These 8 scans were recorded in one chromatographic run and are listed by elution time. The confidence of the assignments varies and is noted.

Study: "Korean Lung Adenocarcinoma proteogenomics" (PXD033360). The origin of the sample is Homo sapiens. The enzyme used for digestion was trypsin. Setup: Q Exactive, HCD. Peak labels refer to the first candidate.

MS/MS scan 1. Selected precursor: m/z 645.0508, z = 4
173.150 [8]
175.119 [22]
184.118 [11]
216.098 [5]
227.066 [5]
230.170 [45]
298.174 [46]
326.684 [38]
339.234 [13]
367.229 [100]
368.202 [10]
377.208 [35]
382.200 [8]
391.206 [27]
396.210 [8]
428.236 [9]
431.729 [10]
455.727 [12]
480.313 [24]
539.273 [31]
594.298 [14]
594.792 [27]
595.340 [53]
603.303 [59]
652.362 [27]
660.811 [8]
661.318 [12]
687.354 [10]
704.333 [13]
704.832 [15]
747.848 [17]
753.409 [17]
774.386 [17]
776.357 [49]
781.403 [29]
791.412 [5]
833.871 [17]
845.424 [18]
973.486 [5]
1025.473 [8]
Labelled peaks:
y1 175.119
y8 791.412
y8++ 396.210
y9++ 431.729
y11++ 539.273
y12++ 603.303
y13++ 660.811
y14++ 704.333
y15++ 747.848
y16++ 776.357
y17++ 833.871
b1 367.229
b1++ 184.118
b2 480.313
b3 595.340
b3++ 298.174
b4 652.362
b4++ 326.684
b5 781.403
b5++ 391.206
b6++ 455.727
b7 1025.473
y4-NH3 428.236
y7-NH3 687.354
y8-NH3 774.386
y9-NH3 845.424
y10-NH3 973.486
y12-H2O++ 594.298
y12-NH3++ 594.792
b5-H2O++ 382.200
a1 339.234
a5 753.409
QS internal 216.098
intact tag 230.170
y13++ isotope 661.318
y14++ isotope 704.832
Putative peptide: [TMT6plex]-HLDGEEDGSSDQSQASGTTGGRR as its M+1 isotope (confidence 99%)
Calculated monoisotopic mass: 2575.1698 Da
Cleavages seen: 15 of 22
Residues whose order the peaks leave open: S13-Q14, S16-R22

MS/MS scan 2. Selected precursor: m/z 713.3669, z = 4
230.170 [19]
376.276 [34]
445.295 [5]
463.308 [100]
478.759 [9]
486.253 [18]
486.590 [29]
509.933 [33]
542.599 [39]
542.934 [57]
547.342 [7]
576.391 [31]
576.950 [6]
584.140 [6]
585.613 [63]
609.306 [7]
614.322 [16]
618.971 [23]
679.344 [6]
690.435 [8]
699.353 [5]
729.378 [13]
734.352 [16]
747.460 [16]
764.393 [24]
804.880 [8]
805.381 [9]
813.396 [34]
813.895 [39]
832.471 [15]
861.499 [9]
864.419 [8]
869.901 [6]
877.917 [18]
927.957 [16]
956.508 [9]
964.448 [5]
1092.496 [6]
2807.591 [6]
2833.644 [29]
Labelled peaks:
y1 376.276
y2 463.308
y3 576.391
y4 690.435
y5 747.460
y6 861.499
b6 956.508
b6++ 478.759
b8++ 614.322
y2-H2O 445.295
intact tag 230.170
Putative peptide: [TMT6plex]-RQAQQDRDEM[Oxidation]ADEVANGNLSK[TMT6plex] as its M+1 isotope (confidence 90%)
Calculated monoisotopic mass: 2848.4139 Da
Cleavages seen: 8 of 20
Residues whose order the peaks leave open: R1-D6, R7-D8, E9-A15

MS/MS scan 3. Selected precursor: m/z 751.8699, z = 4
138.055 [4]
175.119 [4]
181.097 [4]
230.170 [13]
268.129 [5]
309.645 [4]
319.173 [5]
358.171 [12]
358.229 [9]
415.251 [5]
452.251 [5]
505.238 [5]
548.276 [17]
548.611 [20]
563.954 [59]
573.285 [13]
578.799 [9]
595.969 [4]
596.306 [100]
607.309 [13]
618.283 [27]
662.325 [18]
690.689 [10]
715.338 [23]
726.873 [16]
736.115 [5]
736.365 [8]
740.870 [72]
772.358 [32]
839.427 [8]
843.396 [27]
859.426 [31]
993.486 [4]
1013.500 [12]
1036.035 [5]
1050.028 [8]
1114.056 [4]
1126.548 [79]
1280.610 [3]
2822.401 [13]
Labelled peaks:
y1 175.119
y3 319.173
y5 505.238
y6 618.283
y6++ 309.645
y7 715.338
y7++ 358.171
y8 772.358
y9 843.396
y11 1013.500
y12 1126.548
b1 358.229
b2 415.251
b10++ 578.799
b11++ 607.309
b14++ 740.870
GPP[Oxidation] internal 268.129
PP[Oxidation]GLA internal 452.251
intact tag 230.170
Putative peptide: [TMT6plex]-QGPSGASGERGPP[Oxidation]GPM[Oxidation]GPP[Oxidation]GLAGPP[Oxidation]GESGR (confidence 30%) / [TMT6plex]-QGPSGASGERGPP[Oxidation]GP[Oxidation]MGPP[Oxidation]GLAGPP[Oxidation]GESGR (confidence 5%)
Too few site-determining ions to place the modification firmly.

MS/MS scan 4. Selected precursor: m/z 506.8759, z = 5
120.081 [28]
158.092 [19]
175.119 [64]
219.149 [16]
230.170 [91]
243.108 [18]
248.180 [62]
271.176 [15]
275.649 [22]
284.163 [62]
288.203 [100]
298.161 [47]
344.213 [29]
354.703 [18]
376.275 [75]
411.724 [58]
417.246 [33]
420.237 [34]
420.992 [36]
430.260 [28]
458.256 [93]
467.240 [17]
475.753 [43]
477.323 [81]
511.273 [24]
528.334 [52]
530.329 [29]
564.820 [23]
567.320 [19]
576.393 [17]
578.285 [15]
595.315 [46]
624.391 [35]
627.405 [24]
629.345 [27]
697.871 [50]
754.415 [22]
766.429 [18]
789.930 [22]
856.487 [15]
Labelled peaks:
y1 175.119
y2 288.203
y3 417.246
y4 530.329
y9++ 564.820
y10++ 629.345
y11++ 697.871
y12++ 754.415
y13++ 789.930
b1 344.213
b2 458.256
b3 595.315
b3++ 298.161
b4++ 354.703
b5++ 411.724
b6++ 475.753
b7++ 511.273
y1-NH3 158.092
y2-NH3 271.176
b3-NH3 578.285
b6-NH3++ 467.240
a2 430.260
a3 567.320
NQ internal 243.108
intact tag 230.170
Putative peptide: [TMT6plex]-NNHLNQAIHEEREAIIELR as its M+2 isotope (confidence 99%)
Calculated monoisotopic mass: 2527.3458 Da
Cleavages seen: 14 of 18
Residues whose order the peaks leave open: E11-I15

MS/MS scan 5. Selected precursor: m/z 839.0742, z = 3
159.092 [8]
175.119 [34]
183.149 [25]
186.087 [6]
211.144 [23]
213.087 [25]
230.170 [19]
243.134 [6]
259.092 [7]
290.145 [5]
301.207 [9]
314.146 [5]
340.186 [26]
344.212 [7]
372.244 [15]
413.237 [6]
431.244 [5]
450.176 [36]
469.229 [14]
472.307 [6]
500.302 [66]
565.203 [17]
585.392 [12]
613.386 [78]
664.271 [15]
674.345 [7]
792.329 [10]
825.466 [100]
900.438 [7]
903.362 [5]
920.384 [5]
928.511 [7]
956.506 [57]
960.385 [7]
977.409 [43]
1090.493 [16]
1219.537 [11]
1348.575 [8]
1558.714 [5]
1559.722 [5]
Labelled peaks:
y1 175.119
y2 290.145
y3 450.176
y4 565.203
y5 664.271
y6 792.329
y7 920.384
y8 977.409
y9 1090.493
y10 1219.537
y11 1348.575
y13 1558.714
b1 301.207
b2 372.244
b3 500.302
b4 613.386
b6 825.466
b7 956.506
y7-NH3 903.362
y8-NH3 960.385
a3 472.307
a4 585.392
a7 928.511
LP-CO internal 183.149
GQ internal 186.087
LP internal 211.144
PD internal 213.087
LE internal 243.134
EE internal 259.092
GQQ internal 314.146
PLE internal 340.186
PLEE internal 469.229
intact tag 230.170
y13 isotope 1559.722
Putative peptide: [TMT6plex]-AAQLPDMPLEELGQQVDC[Carbamidomethyl]DR as its M+1 isotope (confidence 99%)
Calculated monoisotopic mass: 2513.2093 Da
Cleavages seen: 17 of 19
Residues whose order the peaks leave open: P5-D6, P8-L9

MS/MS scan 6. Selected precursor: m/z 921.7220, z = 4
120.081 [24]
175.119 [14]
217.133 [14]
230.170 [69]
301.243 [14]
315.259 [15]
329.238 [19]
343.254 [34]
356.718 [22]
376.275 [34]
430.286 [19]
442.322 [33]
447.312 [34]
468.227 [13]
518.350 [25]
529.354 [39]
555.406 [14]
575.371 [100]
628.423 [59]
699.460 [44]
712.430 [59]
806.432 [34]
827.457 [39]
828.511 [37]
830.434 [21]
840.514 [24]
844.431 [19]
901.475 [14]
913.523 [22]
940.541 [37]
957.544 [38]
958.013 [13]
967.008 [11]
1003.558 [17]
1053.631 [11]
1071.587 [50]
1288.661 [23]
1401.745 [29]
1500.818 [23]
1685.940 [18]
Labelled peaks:
y1 376.275
y2 447.312
y3 518.350
y4 575.371
y5 712.430
y5++ 356.718
y6 827.457
y7 940.541
y8 1053.631
b1 329.238
b2 430.286
b3 529.354
b4 628.423
b5 699.460
b7 957.544
b8 1071.587
a1 301.243
immonium F 120.081
intact tag 230.170
Putative peptide: [TMT6plex]-VTVVAEENPFSMAM[Oxidation]LLSEEC[Carbamidomethyl]FILDHGAAK[TMT6plex] as its M+1 isotope (confidence 45%) / [TMT6plex]-VTVVAEENPFSM[Oxidation]AMLLSEEC[Carbamidomethyl]FILDHGAAK[TMT6plex] as its M+1 isotope (confidence 45%) / [TMT6plex]-VTVVAEENP[Oxidation]FSMAMLLSEEC[Carbamidomethyl]FILDHGAAK[TMT6plex] as its M+1 isotope (confidence 10%)
Too few site-determining ions to place the modification firmly.

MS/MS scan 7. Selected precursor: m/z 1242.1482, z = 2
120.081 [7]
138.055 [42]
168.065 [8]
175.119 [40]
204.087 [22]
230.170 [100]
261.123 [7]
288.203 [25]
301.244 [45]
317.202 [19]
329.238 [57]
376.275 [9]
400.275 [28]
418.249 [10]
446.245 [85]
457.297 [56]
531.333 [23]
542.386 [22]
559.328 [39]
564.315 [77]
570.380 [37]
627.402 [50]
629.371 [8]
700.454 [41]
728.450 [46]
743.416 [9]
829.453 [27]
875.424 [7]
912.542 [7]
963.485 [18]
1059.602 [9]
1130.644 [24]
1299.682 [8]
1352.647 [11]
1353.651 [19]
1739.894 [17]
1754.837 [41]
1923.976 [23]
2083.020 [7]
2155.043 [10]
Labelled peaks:
y1 175.119
y2 288.203
y4 564.315
y8 963.485
y11 1352.647
y15 1754.837
y19 2083.020
b1 329.238
b2 400.275
b3 457.297
b4 570.380
b5 627.402
b6 728.450
b8 912.542
b9 1059.602
b10 1130.644
y7-NH3 875.424
a1 301.244
a4 542.386
a6 700.454
PY internal 261.123
immonium F 120.081
intact tag 230.170
y11 isotope 1353.651
Putative peptide: [TMT6plex]-VAGLGTPSFAPYEANVDFEIR as its M+1 isotope (confidence 99%)
Calculated monoisotopic mass: 2481.2743 Da
Cleavages seen: 13 of 20
Residues whose order the peaks leave open: P7-S8, P11-E13, A14-D17, F18-E19

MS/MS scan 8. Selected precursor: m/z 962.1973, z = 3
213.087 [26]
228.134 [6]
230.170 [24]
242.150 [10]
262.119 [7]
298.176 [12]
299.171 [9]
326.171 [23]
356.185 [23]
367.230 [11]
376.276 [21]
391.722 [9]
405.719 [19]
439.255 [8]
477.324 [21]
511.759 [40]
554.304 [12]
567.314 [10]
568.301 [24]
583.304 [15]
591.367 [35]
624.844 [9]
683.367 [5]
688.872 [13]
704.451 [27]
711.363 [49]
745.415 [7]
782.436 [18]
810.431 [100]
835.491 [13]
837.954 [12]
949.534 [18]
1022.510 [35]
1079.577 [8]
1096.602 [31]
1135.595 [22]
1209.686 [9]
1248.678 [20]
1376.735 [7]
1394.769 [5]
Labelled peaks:
y1 376.276
y2 477.324
y3 591.367
y4 704.451
y5 835.491
y6 949.534
y7 1096.602
y8 1209.686
y10 1394.769
b1 367.230
b3 583.304
b4 711.363
b4++ 356.185
b5 810.431
b5++ 405.719
b7 1022.510
b7++ 511.759
b8 1135.595
b8++ 568.301
b9 1248.678
b9++ 624.844
b10 1376.735
b10++ 688.872
b11++ 745.415
b13++ 837.954
y7-NH3 1079.577
a4 683.367
a5 782.436
PD internal 213.087
QV internal 228.134
LQ internal 242.150
FN internal 262.119
LNA internal 299.171
PDI internal 326.171
PDIL internal 439.255
PDILQ internal 567.314
intact tag 230.170
Putative peptide: [TMT6plex]-HSEQVPDILQLNAIFNMLNTK[TMT6plex] as its M+1 isotope (confidence 99%)
Calculated monoisotopic mass: 2882.5730 Da
Cleavages seen: 17 of 20
Residues whose order the peaks leave open: S2-E3, P6-D7, N12-A13